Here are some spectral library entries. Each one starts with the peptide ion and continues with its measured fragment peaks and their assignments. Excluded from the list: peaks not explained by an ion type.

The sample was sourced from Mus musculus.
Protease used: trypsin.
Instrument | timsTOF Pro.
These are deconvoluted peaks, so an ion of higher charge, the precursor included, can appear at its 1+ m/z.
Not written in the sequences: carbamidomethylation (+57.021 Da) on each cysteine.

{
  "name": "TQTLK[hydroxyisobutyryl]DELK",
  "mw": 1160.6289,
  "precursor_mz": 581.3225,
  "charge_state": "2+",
  "peak_list": [[504.265, 2, "y4"], [640.364, 1, "b5-H2O"], [700.391, 1, "y5-H2O"], [718.397, 7, "y5"], [831.480, 10, "y6"], [884.431, 2, "b7-H2O"], [902.449, 2, "b7"], [914.519, 2, "y7-H2O"], [932.527, 44, "y7"], [1043.558, 2, "y8-NH3"], [1161.639, 100, "parent"]]
}
Confidence in the match: probable